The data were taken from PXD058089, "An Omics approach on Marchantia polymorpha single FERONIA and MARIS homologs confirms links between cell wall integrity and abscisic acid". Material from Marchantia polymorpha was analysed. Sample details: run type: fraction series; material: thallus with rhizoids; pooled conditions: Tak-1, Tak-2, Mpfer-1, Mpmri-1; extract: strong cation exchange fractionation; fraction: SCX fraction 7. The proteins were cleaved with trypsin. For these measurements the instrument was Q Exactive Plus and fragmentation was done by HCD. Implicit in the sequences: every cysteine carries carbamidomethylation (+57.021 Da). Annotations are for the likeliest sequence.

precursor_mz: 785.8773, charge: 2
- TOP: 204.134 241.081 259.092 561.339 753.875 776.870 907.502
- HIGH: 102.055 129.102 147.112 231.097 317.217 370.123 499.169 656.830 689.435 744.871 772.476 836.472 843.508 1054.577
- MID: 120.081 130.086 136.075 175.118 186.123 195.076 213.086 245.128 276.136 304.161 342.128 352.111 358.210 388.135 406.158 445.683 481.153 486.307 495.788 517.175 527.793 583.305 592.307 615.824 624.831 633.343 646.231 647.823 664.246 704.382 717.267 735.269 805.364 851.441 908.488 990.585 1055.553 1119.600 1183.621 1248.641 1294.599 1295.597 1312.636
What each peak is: 147.11 [y1 +K], 204.13 [y2 +G], 317.22 [y3 +I], 561.34 [y5 +PF], 689.44 [y6 +K], 836.47 [y7 +M[+15.9949]], 907.50 [y8 +A], 1054.58 [y9 +F], 527.79 [y9^2+], 1183.62 [y10 +E], 592.31 [y10^2+], 1312.64 [y11 +E], 656.83 [y11^2+], 259.09 [b2 +EE], 388.14 [b3 +E], 517.18 [b4 +E], 664.25 [b5 +F], 735.27 [b6 +A], 129.10 [y1-H2O], 130.09 [y1-NH3], 186.12 [y2-H2O], 843.51 [y8-CH4SO], 495.79 [y9-CH4SO^2+], 583.31 [y10-H2O^2+], 624.83 [y11-CH4SO^2+], 647.82 [y11-H2O^2+], 241.08 [b2-H2O], 370.12 [b3-H2O], 499.17 [b4-H2O], 646.23 [b5-H2O], 717.27 [b6-H2O], 102.06 [a1], 231.10 [a2], 753.88 [prec-CH4SO^2+], 776.87 [prec-H2O^2+], 245.13 [internal PF], 276.14 [internal M[+15.9949]K], 358.21 [internal PFI], 406.16 [internal EEF], 486.31 [internal KPFI], 120.08 [imm(F)]
Best hit: EEEEFAM[+15.9949]KPFIGK (prob. 99%)
Modifications: oxidation on M7
Formula: C71H107N15O23S
Monoisotopic mass: 1569.7385 Da
Mass error: +1.0 ppm
Matched intensity: 80%
Bonds covered: 10 of 12
Stretches of unproven order: P9-F10